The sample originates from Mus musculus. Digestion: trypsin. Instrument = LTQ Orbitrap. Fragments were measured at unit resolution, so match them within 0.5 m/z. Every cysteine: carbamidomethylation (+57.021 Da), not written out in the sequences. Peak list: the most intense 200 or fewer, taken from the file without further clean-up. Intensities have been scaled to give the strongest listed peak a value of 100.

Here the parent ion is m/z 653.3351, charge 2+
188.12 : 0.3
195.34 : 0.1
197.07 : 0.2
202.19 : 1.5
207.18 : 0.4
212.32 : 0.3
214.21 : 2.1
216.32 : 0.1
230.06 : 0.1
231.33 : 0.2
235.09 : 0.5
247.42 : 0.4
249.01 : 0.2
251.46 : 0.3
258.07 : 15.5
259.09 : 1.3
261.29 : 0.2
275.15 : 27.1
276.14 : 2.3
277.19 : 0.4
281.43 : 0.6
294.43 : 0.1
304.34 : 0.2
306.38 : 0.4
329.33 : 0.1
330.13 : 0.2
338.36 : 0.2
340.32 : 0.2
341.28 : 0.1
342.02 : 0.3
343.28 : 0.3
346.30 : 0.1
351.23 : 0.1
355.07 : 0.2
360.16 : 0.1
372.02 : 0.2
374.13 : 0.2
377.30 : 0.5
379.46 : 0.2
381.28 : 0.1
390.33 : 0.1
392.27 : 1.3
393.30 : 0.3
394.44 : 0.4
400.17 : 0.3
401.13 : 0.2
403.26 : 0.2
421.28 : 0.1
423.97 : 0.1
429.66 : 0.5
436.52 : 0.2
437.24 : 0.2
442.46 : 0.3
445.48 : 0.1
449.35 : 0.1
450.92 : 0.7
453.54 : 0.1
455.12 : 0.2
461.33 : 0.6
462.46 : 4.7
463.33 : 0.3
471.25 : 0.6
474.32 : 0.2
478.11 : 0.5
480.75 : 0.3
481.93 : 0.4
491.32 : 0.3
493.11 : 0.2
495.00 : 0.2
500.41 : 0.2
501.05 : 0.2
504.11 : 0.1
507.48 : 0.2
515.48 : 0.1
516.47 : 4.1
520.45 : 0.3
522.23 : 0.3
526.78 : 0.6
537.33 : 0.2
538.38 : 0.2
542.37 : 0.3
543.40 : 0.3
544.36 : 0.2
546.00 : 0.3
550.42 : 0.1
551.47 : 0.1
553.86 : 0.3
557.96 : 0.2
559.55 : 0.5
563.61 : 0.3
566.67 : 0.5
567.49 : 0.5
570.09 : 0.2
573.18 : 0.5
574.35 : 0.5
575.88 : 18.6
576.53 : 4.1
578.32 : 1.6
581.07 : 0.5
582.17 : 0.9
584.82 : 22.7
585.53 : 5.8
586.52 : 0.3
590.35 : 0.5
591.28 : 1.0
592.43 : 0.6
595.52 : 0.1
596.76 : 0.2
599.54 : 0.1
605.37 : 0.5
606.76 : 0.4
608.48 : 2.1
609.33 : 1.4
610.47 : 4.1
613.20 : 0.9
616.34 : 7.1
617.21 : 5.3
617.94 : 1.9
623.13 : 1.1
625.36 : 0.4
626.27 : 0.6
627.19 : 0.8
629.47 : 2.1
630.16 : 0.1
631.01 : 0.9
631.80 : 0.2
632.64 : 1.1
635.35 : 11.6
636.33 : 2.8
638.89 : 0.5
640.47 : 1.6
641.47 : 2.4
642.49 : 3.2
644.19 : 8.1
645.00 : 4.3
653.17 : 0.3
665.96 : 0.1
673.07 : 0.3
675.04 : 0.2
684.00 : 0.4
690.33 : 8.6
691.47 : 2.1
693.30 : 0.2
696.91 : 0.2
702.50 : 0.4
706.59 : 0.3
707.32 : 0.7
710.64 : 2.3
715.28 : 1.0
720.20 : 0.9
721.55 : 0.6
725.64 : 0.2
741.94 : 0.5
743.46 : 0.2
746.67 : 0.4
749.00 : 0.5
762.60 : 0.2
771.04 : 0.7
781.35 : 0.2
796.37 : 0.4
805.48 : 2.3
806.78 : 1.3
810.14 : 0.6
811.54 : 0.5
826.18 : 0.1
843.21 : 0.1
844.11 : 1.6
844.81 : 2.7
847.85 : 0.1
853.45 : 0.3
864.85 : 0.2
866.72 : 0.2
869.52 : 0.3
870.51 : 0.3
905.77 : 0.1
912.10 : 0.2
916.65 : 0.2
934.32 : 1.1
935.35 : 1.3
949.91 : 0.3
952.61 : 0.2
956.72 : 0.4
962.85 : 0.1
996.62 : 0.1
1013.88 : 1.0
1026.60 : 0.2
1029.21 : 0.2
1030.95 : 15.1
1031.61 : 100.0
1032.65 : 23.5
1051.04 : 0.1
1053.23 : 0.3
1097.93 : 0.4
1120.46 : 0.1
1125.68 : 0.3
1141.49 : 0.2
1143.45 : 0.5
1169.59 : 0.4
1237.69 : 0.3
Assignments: y4 at 462.46; y6 at 690.33; y7 at 805.48; y9 at 1031.61; y9(2+) at 516.47; y10(2+) at 584.82; b2 at 275.15; b5 at 616.34; y10-H2O(2+) at 575.88; b2-NH3 at 258.07; precursor-H2O(2+) at 644.19; y4 M+1 at 463.33; y6 M+1 at 691.47; y9 M+1 at 1032.65
Peptide candidates:
#1 HHPEDVEPALR[Label:13C(6)] [99%]
Precursor mass error: -0.9 ppm; Explained intensity: 64%; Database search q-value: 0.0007; Stretches of unproven order: P3-E4, V6-E7, P8-R11